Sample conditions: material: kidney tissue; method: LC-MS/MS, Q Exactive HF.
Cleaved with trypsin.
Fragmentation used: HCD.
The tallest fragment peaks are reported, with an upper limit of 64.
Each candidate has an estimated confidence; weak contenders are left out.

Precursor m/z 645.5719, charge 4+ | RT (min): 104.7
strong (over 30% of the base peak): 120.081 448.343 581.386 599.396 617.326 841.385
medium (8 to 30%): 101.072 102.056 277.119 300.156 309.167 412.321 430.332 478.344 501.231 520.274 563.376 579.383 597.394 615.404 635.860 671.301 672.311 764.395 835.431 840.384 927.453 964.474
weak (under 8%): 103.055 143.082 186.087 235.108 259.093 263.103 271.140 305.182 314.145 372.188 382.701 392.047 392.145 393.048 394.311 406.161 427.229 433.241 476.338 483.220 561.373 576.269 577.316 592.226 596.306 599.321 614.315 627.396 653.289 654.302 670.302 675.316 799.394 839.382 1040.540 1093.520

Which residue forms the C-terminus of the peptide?
It is lysine (K).

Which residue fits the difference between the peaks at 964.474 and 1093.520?
Peak-to-peak difference 129.046; matches glutamate (E), residue mass 129.043.

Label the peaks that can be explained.
imm Q (101.072) | imm E (102.056) | imm F (120.081) | b2 (143.082) | b3 (271.140) | ELG internal (300.156) | y3 (305.182) | y6 2+ (309.167) | GQQ internal (314.145) | b4 (372.188) | y7 2+ (382.701) | DFE internal (392.145) | FEE internal (406.161) | LGQQ internal (427.229) | y4 (433.241) | b5-H2O (483.220) | b5 (501.231) | y5 (520.274) | b6-H2O (596.306) | y6-H2O (599.321) | b6 (614.315) | y6 (617.326) | y7 (764.395) | b8 (799.394) | y8 (835.431) | b9 (927.453) | y9 (964.474) | b10 (1040.540) | y10 (1093.520)

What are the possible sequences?
#1 AAQTELGQQILADFEEAFPSQGTK	0.99

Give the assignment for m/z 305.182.
The m/z 305.182 peak is y3, meaning the last 3 residues (GTK), charge 1+.

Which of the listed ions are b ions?
b2, b3, b4, b5, b6, b8, b9 and b10.

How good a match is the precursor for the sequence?
Taking 645.5711 as the calculated m/z, the error equals +1.3 ppm.